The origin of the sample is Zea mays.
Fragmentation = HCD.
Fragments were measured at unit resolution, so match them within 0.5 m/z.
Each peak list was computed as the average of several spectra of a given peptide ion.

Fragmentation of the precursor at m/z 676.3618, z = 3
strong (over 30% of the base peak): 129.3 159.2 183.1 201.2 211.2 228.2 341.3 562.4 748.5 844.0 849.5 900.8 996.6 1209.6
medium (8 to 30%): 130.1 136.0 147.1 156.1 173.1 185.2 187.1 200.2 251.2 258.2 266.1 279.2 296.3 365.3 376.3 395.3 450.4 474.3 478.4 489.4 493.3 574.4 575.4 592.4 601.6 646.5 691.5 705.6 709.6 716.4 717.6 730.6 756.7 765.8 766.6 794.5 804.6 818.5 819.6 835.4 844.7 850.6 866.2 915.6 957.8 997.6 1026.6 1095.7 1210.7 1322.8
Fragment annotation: y1 +K at 147.1, y3 +TQ at 376.3, y4 +W at 562.4, y5 +E at 691.5, y6 +G at 748.5, y7 +T at 849.5, y8 +F at 996.6, y9 +V at 1095.7, y10 +N at 1209.6, y11 +I at 1322.8, y12++ +H at 730.6, y13++ +A at 765.8, y14++ +G at 794.5, y15++ +V at 844.0, y16++ +L at 900.8, y17++ +N at 957.8, b2 +LN at 228.2, b3 +L at 341.3, b7 at 705.6, b8 +I at 818.5, y2-NH3 at 258.2, b2-NH3 at 211.2, a2 at 200.2, W immonium at 159.2, y7 isotope at 850.6, y8 isotope at 997.6, y10 isotope at 1210.7
Interpretation: LNLVGAHINVFTGEWTQK [very strong]
Mods: none
Theoretical neutral mass: 2026.0636 Da